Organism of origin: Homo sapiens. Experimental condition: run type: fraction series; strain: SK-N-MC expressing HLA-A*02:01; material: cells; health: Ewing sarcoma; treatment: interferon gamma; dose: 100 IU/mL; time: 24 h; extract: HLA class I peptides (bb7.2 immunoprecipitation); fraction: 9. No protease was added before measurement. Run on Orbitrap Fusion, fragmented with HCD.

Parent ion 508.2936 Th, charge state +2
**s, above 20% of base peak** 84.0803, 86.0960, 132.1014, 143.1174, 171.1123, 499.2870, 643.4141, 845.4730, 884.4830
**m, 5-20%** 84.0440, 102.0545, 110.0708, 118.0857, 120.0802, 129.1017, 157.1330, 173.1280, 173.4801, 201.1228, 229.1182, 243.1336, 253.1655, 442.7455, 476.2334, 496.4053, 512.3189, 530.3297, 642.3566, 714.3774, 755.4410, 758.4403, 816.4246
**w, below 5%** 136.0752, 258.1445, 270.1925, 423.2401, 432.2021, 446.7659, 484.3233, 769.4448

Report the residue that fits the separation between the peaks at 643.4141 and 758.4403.
The match is aspartate (D): gap 115.0262, residue mass 115.0269.

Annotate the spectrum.
84.04 [immonium E-H2O], 86.10 [immonium L/I], 102.05 [immonium E], 132.10 [y1], 143.12 [a2], 171.11 [b2], 173.13 [internal-LS-CO], 201.12 [internal-LS], 229.12 [internal-DL], 243.13 [y2-H2O], 258.14 [b3], 270.19 [internal-LR], 423.24 [y7(2+)], 442.75 [b8(2+)], 499.29 [precursor-H2O(2+)], 512.32 [y4-H2O], 530.33 [y4], 642.36 [b6], 643.41 [y5], 755.44 [b7], 758.44 [y6], 845.47 [y7], 884.48 [b8]

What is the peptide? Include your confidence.
  GLSDLRLEL - 0.99